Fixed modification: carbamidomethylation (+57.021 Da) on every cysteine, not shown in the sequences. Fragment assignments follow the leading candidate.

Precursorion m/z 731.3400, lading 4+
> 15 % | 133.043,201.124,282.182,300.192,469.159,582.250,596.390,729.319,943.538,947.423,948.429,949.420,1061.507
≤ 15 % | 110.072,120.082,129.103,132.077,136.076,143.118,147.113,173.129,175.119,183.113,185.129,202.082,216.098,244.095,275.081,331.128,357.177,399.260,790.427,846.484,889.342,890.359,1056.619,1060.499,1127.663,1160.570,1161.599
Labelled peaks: 175.119 y_1, 596.390 y_5, 846.484 y_7, 943.538 y_8, 1056.619 y_9, 1127.663 y_10, 275.081 b_2, 469.159 b_4, 582.250 b_5, 729.319 b_6, 889.342 b_7, 185.129 LA internal, 216.098 NT internal, 282.182 ALP internal, 110.072 H immonium, 120.082 F immonium, 133.043 C(cam) immonium, 136.076 Y immonium
Best hit: NCGHIFCNTCSSN(+0.98)ELALPSYPKPVR
Probability correct: 0.50
Other contenders: NCGHIFCN(+0.98)TCSSNELALPSYPKPVR - 0.40

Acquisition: Material from Homo sapiens was analysed. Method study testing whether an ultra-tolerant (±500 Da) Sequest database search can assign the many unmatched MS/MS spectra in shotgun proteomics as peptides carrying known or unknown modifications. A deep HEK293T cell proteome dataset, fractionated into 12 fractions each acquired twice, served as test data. Recorded for this sample: strain: HEK293T; material: cells; method: Q Exactive, data-dependent MS/MS. The sample was digested using trypsin. Acquired with HCD fragmentation.